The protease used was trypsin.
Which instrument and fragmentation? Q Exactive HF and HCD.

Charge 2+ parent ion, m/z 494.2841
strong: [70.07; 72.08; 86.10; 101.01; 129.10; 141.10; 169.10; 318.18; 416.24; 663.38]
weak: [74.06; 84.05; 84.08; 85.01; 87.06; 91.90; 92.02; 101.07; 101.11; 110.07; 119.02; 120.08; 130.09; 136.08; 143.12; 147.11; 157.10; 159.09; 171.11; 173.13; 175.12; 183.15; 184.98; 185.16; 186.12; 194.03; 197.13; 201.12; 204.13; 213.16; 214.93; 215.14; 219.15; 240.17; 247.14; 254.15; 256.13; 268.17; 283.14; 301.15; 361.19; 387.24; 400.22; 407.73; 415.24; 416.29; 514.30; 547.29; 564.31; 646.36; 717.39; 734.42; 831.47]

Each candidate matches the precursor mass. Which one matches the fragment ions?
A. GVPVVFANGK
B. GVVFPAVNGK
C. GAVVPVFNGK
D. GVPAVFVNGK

D

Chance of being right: 99%
Matched peaks: {"y1": 147.11, "y2": 204.13, "y3": 318.18, "y5": 564.31, "y6": 663.38, "y7": 734.42, "y8": 831.47, "y8^2": 416.24, "b2": 157.10, "b3": 254.15, "y1-NH3": 130.09, "y2-H2O": 186.12, "y3-NH3": 301.15, "y4-NH3": 400.22, "y5-NH3": 547.29, "y6-NH3": 646.36, "y7-NH3": 717.39, "a2": 129.10, "internal-PA-CO": 141.10, "internal-AV-CO": 143.12, "internal-PA": 169.10, "internal-AV": 171.11, "internal-VP": 197.13, "internal-VF-CO": 219.15, "internal-VF": 247.14, "internal-VPA": 268.17, "internal-FVN": 361.19, "internal-PAVF": 415.24, "internal-PAVFV": 514.30, "imm P": 70.07, "imm V": 72.08, "imm K-NH3": 84.08, "imm N": 87.06, "imm K": 101.11, "imm F": 120.08}